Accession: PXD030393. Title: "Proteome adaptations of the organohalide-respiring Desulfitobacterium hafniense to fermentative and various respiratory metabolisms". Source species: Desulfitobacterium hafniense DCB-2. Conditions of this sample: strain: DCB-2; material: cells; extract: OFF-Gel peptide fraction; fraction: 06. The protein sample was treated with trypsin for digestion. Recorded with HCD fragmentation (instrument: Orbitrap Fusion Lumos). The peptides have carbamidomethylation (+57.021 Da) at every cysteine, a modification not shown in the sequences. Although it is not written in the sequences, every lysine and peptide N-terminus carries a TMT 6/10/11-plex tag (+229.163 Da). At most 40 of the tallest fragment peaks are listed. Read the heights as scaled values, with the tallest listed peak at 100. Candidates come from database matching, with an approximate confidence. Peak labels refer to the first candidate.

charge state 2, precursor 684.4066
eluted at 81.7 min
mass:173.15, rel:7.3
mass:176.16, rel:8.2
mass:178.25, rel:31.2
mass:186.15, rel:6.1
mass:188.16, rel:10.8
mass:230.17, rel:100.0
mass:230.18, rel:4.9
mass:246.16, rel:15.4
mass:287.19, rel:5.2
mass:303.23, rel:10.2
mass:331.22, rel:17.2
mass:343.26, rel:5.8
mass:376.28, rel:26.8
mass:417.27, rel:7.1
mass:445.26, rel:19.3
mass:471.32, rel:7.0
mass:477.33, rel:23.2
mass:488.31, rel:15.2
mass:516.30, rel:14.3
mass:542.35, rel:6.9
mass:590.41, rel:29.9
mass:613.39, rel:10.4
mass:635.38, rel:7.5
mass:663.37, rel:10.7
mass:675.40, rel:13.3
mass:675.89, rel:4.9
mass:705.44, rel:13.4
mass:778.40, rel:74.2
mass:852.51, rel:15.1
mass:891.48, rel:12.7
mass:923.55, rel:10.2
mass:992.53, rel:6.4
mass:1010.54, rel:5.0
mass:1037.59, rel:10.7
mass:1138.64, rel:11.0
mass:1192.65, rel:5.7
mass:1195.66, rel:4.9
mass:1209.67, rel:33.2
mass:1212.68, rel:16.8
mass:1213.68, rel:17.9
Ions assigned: 230.17 (whole tag), 303.23 (a1), 331.22 (b1), 376.28 (y1), 417.27 (a2), 445.26 (b2), 477.33 (y2), 488.31 (a3), 516.30 (b3), 590.41 (y3), 635.38 (a4), 663.37 (b4), 675.40 (precursor-H2O++), 675.89 (precursor-NH3++), 705.44 (y4), 778.40 (b5), 852.51 (y5), 891.48 (b6), 923.55 (y6), 992.53 (b7), 1037.59 (y7)
First choice: TNAFDITK - 0.99
Monoisotopic mass: 1366.7862 Da | Matched intensity: 67% | Taxon: Desulfitobacterium hafniense | Measured neutral mass: 1366.799 Da